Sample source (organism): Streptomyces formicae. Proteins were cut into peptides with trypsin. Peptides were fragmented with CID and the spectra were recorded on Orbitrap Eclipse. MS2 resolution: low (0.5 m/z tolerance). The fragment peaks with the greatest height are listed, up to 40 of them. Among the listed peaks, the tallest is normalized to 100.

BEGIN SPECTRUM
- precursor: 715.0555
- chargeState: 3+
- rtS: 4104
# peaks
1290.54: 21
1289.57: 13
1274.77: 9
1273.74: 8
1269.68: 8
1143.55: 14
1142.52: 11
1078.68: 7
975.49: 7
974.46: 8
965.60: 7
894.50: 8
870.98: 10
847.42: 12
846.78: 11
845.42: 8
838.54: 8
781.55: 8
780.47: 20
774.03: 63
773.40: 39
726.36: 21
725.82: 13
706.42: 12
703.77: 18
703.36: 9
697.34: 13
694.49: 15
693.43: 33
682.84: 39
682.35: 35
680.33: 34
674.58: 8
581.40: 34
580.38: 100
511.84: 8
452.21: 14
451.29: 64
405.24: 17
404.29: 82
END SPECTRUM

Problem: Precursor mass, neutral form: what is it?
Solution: The calculation (m/z − 1.00728) × 3 returns 2142.145 Da.

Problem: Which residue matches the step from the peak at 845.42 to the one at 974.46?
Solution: The difference is 129.04, which corresponds to glutamate (E), residue mass 129.04.

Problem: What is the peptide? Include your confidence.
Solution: [TMTpro]-VPGTGEEFNQSLEK[TMTpro]
Posterior probability: 99%

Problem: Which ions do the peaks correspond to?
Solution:
- b_1, 404.29
- b_1 isotope, 405.24
- y_1, 451.29
- y_1 isotope, 452.21
- y_6^2, 511.84
- y_2, 580.38
- y_2 isotope, 581.40
- b_10^2, 682.84
- y_3, 693.43
- y_3 isotope, 694.49
- b_11^2, 725.82
- b_12-18^2, 773.40
- y_4, 780.47
- y_4 isotope, 781.55
- b_6, 845.42
- b_13^2, 847.42
- b_7, 974.46